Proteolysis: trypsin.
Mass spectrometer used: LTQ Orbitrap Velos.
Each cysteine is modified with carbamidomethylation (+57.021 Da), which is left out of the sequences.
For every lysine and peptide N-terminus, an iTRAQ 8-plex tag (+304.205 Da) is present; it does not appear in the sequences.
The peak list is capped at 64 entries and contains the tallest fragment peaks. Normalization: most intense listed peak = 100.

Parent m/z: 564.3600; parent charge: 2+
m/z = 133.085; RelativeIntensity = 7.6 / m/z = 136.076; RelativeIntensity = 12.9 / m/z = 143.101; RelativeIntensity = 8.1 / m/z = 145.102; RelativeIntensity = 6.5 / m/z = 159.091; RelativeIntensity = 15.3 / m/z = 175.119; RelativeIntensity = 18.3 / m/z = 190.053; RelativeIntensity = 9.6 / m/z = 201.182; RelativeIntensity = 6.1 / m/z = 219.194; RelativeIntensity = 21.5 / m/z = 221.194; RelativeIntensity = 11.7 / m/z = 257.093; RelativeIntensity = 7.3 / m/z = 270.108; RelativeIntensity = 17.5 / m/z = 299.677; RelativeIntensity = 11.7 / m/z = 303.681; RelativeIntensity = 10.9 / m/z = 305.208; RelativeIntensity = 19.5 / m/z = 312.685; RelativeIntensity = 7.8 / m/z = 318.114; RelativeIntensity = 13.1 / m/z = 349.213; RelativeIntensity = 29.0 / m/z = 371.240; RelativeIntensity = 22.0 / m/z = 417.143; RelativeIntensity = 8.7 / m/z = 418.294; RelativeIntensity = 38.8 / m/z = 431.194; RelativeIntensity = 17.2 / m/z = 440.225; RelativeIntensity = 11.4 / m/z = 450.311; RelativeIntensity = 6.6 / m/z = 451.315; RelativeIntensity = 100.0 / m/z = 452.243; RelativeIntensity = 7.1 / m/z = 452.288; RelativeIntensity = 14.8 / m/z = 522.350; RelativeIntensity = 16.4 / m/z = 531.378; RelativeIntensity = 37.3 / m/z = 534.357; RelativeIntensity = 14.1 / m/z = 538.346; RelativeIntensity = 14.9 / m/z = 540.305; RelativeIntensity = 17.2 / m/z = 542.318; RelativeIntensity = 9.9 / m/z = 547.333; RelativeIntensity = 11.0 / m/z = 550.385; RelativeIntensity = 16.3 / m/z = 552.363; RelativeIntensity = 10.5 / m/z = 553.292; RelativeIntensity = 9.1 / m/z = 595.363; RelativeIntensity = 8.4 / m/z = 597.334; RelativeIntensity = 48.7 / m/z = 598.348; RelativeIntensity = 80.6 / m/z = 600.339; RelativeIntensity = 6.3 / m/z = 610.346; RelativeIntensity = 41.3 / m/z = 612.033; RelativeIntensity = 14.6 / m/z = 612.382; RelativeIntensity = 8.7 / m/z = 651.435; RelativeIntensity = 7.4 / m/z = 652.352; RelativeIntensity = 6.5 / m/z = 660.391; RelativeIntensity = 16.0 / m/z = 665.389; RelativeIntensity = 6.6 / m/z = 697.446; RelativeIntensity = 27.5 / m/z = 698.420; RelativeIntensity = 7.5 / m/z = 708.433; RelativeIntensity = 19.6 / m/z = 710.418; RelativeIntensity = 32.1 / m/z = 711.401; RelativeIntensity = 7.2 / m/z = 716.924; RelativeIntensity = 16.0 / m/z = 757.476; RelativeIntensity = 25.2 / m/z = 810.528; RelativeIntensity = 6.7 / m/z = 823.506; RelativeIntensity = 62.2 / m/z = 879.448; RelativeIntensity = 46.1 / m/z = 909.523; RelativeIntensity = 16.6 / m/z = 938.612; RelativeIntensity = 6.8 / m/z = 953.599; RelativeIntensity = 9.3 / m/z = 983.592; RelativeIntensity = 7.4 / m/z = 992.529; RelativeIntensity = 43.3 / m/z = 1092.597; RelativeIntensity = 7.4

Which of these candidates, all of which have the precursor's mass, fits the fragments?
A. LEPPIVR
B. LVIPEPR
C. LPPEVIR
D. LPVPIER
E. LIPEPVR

Candidate E. b and y ions matched to peaks: 5 for A, 4 for B, 4 for C, 4 for D and 8 for E.

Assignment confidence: 85%
Identified fragments:
y1 +R 175.119
y3 +PV 371.240
y5 +PE 597.334
y6 +I 710.418
b1 +L 418.294
b2 +I 531.378
b4 +PE 757.476
b6 +PV 953.599